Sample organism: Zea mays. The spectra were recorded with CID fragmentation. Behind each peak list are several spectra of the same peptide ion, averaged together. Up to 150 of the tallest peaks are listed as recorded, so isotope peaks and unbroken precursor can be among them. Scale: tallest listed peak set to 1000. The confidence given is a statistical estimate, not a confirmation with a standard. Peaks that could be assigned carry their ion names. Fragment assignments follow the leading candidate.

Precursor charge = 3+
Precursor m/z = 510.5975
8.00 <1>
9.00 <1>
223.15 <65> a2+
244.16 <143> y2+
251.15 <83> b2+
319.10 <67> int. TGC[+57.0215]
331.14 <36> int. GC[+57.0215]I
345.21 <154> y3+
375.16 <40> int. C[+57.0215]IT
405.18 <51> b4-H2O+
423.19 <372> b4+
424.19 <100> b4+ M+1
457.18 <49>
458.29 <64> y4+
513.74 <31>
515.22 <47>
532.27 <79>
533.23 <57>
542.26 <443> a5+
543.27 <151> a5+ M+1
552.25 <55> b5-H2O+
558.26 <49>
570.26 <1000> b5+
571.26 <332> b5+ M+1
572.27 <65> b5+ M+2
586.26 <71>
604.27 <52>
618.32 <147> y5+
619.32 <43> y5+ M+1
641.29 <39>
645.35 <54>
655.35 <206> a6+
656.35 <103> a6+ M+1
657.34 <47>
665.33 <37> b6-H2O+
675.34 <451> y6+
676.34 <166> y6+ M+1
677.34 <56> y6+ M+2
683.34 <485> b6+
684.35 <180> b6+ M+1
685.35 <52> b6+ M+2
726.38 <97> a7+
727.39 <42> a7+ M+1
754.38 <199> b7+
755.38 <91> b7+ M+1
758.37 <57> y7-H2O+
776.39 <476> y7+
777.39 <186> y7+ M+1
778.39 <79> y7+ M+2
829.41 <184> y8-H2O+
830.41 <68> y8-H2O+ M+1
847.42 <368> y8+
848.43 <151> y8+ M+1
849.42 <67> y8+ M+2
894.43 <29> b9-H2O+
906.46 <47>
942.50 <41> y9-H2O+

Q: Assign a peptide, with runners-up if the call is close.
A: HLGDFLATGC[+57.0215]ITPK
Match probability: 99%

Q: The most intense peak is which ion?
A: The peak at m/z 570.26 is assigned to b5+, which represents the first 5 residues (HLGDF), charge 1+.